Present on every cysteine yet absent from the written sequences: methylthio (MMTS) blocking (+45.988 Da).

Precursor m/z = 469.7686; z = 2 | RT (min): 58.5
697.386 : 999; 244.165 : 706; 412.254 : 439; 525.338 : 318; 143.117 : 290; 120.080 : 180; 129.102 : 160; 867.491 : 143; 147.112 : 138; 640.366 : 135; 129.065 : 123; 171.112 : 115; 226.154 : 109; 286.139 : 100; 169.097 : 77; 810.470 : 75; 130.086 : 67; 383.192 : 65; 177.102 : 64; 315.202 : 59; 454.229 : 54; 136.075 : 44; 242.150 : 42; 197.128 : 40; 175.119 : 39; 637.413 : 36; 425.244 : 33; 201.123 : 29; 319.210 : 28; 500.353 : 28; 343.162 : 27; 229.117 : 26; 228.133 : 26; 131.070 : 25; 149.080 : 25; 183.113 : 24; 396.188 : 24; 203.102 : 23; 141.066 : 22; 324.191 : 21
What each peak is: y1 +K 147.112 | y2 +P 244.165 | y3 +A 315.202 | y4 +P 412.254 | y5 +L 525.338 | y6 +D 640.366 | y7 +G 697.386 | y8 +L 810.470 | y9 +G 867.491 | b2 +AG 129.065 | b3 +L 242.150 | y1-H2O 129.102 | y1-NH3 130.086 | y2-H2O 226.154 | y9-H2O^2 425.244 | b5-H2O 396.188 | internal-GL-CO 143.117 | internal-PA 169.097 | internal-GL 171.112 | internal-DL-CO 201.123 | internal-GLG 228.133 | internal-DL 229.117 | internal-LGD 286.139 | internal-GLGD 343.162 | internal-GDLP 383.192
Likeliest peptide: AGLGDLPAPK
Probability: 99%
Modified residues: none; Formula: C42H71N11O13; Intensity explained: 87%; Backbone bonds with an ion: 9 of 9; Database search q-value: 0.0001; Measured neutral mass: 937.523 Da

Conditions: Biological source: Marchantia polymorpha. Protease used: trypsin. Recorded with HCD fragmentation (instrument: Orbitrap Exploris 480).